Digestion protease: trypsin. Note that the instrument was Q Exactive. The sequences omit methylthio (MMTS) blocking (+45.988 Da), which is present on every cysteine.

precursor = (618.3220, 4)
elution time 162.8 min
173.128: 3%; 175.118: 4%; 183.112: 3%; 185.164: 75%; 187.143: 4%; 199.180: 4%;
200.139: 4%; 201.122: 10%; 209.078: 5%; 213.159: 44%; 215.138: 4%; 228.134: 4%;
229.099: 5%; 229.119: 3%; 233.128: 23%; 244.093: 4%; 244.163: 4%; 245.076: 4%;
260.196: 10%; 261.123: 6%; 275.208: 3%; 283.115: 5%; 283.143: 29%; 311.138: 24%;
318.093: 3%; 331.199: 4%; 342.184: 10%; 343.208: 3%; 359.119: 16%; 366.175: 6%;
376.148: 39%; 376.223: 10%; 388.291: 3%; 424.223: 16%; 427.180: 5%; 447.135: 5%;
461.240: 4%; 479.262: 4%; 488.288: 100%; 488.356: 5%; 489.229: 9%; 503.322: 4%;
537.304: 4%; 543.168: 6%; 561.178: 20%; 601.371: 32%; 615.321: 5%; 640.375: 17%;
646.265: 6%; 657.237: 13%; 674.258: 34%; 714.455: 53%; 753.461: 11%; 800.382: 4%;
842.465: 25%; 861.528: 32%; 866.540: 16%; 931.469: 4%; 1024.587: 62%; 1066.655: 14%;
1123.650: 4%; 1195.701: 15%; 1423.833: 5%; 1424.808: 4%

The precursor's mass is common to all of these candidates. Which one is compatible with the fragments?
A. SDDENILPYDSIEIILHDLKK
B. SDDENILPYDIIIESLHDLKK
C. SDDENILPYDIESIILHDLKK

It is C, SDDENILPYDIESIILHDLKK. Matched b and y ions stand at 12 for A, 12 for B and 14 for C.

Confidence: very strong
Peak identities:
- int. PYD, 376.148
- b6, 674.258
- y14^2, 842.465
- b5, 561.178
- y5, 640.375
- y7, 866.540
- int. DEN, 359.119
- y10, 1195.701
- y9, 1066.655
- b6-17, 657.237
- y6, 753.461
- int. LHD, 366.175
- a6, 646.265
- b5-18, 543.168
- y12, 1423.833
- b4, 447.135
- int. ILHD, 479.262
- y4, 503.322
- y2, 275.208
- y3, 388.291
- b3, 318.093
Likely interfering peptide: LVYFIIPMLK, charge 2, m/z 618.87; its peaks: b2 213.159, y2 260.196, b3 376.223, y4 488.288, y5 601.371, y6 714.455, y7 861.528, y8 1024.587, y9 1123.650